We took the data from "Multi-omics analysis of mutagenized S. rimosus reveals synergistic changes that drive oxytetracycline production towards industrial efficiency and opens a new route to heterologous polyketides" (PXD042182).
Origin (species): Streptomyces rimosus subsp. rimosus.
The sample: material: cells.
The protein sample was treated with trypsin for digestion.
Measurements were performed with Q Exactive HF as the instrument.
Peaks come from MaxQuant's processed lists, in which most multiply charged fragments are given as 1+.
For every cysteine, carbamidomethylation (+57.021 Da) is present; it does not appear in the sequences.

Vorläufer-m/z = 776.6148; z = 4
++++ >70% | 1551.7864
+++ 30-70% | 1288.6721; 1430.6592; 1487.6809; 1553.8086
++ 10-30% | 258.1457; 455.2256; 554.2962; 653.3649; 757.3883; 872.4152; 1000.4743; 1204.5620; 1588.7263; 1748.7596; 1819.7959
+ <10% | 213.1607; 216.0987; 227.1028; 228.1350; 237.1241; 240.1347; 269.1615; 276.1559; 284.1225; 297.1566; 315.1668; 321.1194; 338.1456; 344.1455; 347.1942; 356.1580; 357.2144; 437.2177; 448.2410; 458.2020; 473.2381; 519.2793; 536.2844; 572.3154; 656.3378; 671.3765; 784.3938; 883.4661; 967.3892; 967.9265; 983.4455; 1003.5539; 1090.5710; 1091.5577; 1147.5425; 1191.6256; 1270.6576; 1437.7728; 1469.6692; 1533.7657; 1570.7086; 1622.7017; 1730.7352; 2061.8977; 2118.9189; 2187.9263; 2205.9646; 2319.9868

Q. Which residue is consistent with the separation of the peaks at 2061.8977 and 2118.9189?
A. The difference is 57.0212, which corresponds to glycine (G), residue mass 57.0215.

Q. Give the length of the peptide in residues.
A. Length: 32 residues.

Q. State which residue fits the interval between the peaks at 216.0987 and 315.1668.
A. The peaks are 99.0681 apart, matching valine (V) with residue mass 99.0684.

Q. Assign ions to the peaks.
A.
- 213.1607: internal-VL
- 216.0987: b(3)
- 227.1028: internal-PE
- 228.1350: internal-LN
- 258.1457: y(2)-H2O
- 276.1559: y(2)
- 284.1225: internal-GPE
- 297.1566: b(4)-H2O
- 315.1668: b(4)
- 347.1942: y(3)
- 357.2144: internal-VSAV
- 448.2410: y(4)
- 455.2256: b(6)-H2O
- 473.2381: b(6)
- 519.2793: y(5)
- 554.2962: b(7)-H2O
- 653.3649: b(8)-H2O
- 656.3378: y(6)
- 671.3765: b(8)
- 757.3883: y(7)
- 872.4152: y(8)
- 983.4455: y(9)-NH3
- 1000.4743: y(9)
- 1147.5425: y(10)
- 1204.5620: y(11)
- 1430.6592: y(13)
- 1469.6692: y(14)-H2O
- 1487.6809: y(14)
- 1570.7086: y(15)-H2O
- 1588.7263: y(15)
- 1730.7352: y(16)-H2O
- 1748.7596: y(16)
- 1819.7959: y(17)
- 2061.8977: y(20)
- 2118.9189: y(21)
- 2187.9263: y(22)-H2O
- 2205.9646: y(22)
- 2319.9868: y(23)

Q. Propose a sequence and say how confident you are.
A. GGTVSAVVLNSGGANACTGPEGFQDTHATAEK (prob. 99%)